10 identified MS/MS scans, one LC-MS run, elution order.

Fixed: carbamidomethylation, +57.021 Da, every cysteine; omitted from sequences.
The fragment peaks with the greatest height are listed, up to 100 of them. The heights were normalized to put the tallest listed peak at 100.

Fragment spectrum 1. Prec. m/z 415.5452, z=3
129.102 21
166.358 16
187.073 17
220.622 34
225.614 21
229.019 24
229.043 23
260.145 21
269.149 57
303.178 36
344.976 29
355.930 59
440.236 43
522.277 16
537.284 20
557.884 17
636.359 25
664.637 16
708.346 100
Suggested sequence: GELHRDPHGAR 0.90
Modifications: none
Share of listed intensity explained: 54%
Cleavages seen: 4 of 10
Order taken from the database: G1-E2, L3-D6, G9-R11
What each peak is: b6 708.346 | y5^2+ 269.149 | y4 440.236 | y3 303.178 | y4^2+ 220.622 | y5 537.284 | b2 187.073 | int. LHRD 522.277

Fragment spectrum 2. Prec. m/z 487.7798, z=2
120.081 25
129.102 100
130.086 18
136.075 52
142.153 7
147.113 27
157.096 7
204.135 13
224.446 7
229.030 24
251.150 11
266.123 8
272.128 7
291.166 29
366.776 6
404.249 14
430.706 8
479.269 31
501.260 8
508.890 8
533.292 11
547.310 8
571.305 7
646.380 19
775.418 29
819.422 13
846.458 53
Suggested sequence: KAELEISGK 0.99
Modifications: none
Share of listed intensity explained: 64%
Cleavages seen: 8 of 8
Order taken from the database: none
What each peak is: y1-18 129.102 | y8 846.458 | precursor-17^2+ 479.269 | y7 775.418 | y3 291.166 | y1 147.113 | y6 646.380 | y1-17 130.086 | y4 404.249 | y2 204.135 | y5 533.292 | b5 571.305

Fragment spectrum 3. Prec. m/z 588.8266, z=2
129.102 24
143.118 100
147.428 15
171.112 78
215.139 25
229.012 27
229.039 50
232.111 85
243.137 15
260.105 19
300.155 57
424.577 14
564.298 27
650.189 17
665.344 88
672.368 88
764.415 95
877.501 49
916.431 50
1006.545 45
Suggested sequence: AVEIVTSTSAAK 0.90
Modifications: none
Share of listed intensity explained: 58%
Cleavages seen: 5 of 11
Order taken from the database: A1-V2, S7-K12
What each peak is: a2 143.118 | y8 764.415 | y7 665.344 | b2 171.112 | b3 300.155 | y9 877.501 | y10 1006.545 | y6 564.298 | y1-18 129.102

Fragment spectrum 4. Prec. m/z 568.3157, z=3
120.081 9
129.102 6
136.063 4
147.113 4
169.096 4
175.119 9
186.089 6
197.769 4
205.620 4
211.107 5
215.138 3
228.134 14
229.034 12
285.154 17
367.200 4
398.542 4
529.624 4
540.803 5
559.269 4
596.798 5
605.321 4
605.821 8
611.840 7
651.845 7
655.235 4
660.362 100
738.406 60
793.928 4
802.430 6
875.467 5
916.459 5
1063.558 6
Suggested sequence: VQGVPAAPNRPIAQER 0.90
Modifications: none
Share of listed intensity explained: 74%
Cleavages seen: 7 of 15
Order taken from the database: P8-E15
What each peak is: y12^2+ 660.362 | y14^2+ 738.406 | b3 285.154 | b2 228.134 | y1 175.119 | y12-17^2+ 651.845 | y11^2+ 611.840 | y9-17 1063.558 | y15^2+ 802.430 | int. QG 186.089 | y9^2+ 540.803 | b2-17 211.107 | int. PA 169.096 | y15-17^2+ 793.928 | b4-17 367.200

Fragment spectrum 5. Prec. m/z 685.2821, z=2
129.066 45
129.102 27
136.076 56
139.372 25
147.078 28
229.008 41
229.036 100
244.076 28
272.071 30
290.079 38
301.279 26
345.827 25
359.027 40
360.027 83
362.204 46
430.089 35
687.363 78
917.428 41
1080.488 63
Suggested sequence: ECYDDPDISAGK 0.90
Modifications: only the fixed ones
Share of listed intensity explained: 50%
Cleavages seen: 4 of 11
Order taken from the database: E1-C2, P6-I8, S9-K12
What each peak is: y7 687.363 | y10 1080.488 | Imm-Y 136.076 | y4 362.204 | int. AG 129.066 | y9 917.428 | b2 290.079 | b2-18 272.071 | y1-18 129.102

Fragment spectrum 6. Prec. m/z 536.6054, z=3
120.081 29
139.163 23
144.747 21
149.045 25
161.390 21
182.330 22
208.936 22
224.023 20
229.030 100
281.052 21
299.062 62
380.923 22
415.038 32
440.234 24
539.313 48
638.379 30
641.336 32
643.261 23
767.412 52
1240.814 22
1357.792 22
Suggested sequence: VPDSLDDVEVVQHR 0.90
Modifications: none
Share of listed intensity explained: 26%
Cleavages seen: 4 of 13
Order taken from the database: V1-V8, Q12-R14
What each peak is: y6 767.412 | y4 539.313 | y5 638.379 | y3 440.234 | int. PDSLDD 643.261

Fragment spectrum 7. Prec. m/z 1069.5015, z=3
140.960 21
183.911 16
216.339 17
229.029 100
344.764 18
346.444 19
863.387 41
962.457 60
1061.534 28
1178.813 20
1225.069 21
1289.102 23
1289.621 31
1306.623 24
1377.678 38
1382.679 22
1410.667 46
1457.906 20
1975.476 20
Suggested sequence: GTVEGSVQEVQEEKEAEAGTSVVQEESSAGR 0.90
Modifications: none
Share of listed intensity explained: 53%
Cleavages seen: 8 of 30
Order taken from the database: G1-E4, G5-V7, E9-E17, G19-S21, Q24-R31
What each peak is: y9 962.457 | y27^2+ 1410.667 | y8 863.387 | y14 1377.678 | y13-17 1289.621 | y10 1061.534 | y13 1306.623 | y24^2+ 1289.102 | y23^2+ 1225.069

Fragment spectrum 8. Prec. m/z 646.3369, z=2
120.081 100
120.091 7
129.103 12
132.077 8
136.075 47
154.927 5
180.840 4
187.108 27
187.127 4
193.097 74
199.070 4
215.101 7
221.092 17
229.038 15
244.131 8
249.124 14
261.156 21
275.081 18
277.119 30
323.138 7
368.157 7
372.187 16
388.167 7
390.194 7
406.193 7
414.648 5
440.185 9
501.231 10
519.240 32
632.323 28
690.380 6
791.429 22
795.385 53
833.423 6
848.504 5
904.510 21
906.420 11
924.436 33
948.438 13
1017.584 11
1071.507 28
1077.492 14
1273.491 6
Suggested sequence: NCLLTSDLTVR 0.90
Modifications: only the fixed ones
Share of listed intensity explained: 11%
Cleavages seen: 4 of 10
Order taken from the database: N1-C2, S6-R11
What each peak is: y7 791.429 | y8 904.510 | b2 275.081 | y9 1017.584 | b3 388.167 | y6 690.380
Apparently also in the isolation window: GYFEYIEENK, 2+, precursor 646.30. Ions: b2 221.092 | y2 261.156 | y4 519.240 | y5 632.323 | y6 795.385 | y7 924.436 | y8 1071.507

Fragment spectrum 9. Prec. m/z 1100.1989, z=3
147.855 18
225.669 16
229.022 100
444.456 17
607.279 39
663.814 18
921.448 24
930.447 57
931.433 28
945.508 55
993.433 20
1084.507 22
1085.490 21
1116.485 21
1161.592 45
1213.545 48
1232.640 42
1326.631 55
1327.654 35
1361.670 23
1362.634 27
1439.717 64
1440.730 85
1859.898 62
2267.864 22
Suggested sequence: LPHNATTGYEELLPEGGSAEATDGSGTLQGGLR 0.90
Modifications: none
Share of listed intensity explained: 66%
Cleavages seen: 8 of 32
Order taken from the database: L1-E10, P14-A19, T22-D23, G24-R33
What each peak is: b13 isotope 1440.730 | b13 1439.717 | y20 1859.898 | y20^2+ 930.447 | b12 1326.631 | y10 945.508 | b11 1213.545 | y12 1161.592 | y13 1232.640 | b11^2+ 607.279 | y20-18^2+ 921.448 | y14 1361.670 | b10 1084.507 | b12^2+ 663.814

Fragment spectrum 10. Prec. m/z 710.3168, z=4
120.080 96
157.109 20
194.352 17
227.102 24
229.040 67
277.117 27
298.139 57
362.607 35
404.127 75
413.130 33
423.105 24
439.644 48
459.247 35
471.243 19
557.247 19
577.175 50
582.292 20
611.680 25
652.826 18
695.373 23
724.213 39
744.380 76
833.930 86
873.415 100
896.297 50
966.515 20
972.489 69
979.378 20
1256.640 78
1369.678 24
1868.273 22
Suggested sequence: M(+15.99)CDPGM(+15.99)TAFEPEALGNLVEGLDFHR 0.90
Modifications: oxidation on M1 and oxidation on M6
Share of listed intensity explained: 66%
Cleavages seen: 10 of 24
Order taken from the database: M1-D3, P4-G5, T7-A8, F9-E10, P11-L14, G15-L17, G20-D22, F23-R25
What each peak is: y7 873.415 | Imm-F 120.080 | y15^2+ 833.930 | y11 1256.640 | y6 744.380 | y8 972.489 | int. PEA 298.139 | b8 896.297 | b5 577.175 | b6 724.213 | y3 459.247 | int. FE 277.117 | int. EP 227.102 | b3 423.105 | int. PEALGN 582.292 | y1-18 157.109 | y4-17 557.247

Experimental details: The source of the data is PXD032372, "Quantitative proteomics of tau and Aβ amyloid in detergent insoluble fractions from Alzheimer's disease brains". The material is from Homo sapiens. Conditions of this sample: material: frontal cortex; clinical group: Alzheimer's disease. The sample was digested using trypsin. Fragmentation was carried out by HCD, with Orbitrap Eclipse as the instrument.